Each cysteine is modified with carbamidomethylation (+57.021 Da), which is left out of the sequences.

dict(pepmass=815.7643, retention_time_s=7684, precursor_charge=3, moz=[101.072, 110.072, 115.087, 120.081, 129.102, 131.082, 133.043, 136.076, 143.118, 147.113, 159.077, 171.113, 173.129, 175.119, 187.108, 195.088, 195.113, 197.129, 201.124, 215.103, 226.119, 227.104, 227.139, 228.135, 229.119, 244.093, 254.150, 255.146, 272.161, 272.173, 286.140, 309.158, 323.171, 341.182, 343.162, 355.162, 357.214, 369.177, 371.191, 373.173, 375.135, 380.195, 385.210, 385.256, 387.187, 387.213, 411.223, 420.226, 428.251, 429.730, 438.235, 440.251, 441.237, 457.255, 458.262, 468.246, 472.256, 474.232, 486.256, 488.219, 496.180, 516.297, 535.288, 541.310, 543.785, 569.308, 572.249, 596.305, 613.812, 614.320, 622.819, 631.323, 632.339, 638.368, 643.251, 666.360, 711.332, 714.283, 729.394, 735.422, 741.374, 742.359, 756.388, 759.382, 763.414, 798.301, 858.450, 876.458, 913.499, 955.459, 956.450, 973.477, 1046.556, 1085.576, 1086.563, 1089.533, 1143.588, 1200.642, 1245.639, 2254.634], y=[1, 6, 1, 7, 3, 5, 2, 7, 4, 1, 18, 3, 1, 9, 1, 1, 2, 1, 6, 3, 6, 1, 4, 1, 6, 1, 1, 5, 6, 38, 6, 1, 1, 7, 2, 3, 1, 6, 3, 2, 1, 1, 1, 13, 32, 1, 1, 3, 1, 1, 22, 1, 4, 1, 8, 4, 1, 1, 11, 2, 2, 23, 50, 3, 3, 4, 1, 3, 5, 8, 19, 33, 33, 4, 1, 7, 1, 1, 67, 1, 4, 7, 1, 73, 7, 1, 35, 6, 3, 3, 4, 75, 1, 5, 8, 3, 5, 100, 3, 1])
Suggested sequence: (carb)-IKYPGQRTTLTGLDVQDMLPR
Est. probability: 90%
Precursor mass error: -5.5 ppm
Share of listed intensity explained: 52%
Bond coverage: 11 of 20
From protein: Carbonic anhydrase 6 (CA6, P23280)
Observed mass: 2444.271 Da
Order not fixed by the main ion series: I1-L10
Peak annotations:
y8 973.477
y6 759.382
y2 272.173
y7 858.450
y5 631.323
int TGLD 387.187
y4 516.297
y11(2+) 622.819
int TG 159.077
y3 385.256
y1 175.119
y9 1086.563
y6-17 742.359
immonium Y 136.076
int GLD 286.140
int LD-28 201.124
int LD 229.119
int LTG 272.161
int TG-28 131.082
y11-18(2+) 613.812
y10 1143.588
y2-17 255.146
y8-17 956.450
y6-18 741.374
int GL-28 143.118
int GL 171.113
y6-18(2+) 371.191
y9(2+) 543.785
y8-18 955.459
int DV 215.103
a1 129.102
int DVQ 343.162
int QDML 488.219
int VQ 228.135
int DV-28 187.108
immonium Q 101.072
y7(2+) 429.730
int QD 244.093
y6(2+) 380.195
int GLDV 385.210
int QDM 375.135
int LTG-18 254.150

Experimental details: Species of origin: Homo sapiens. Fragment ions were generated by HCD.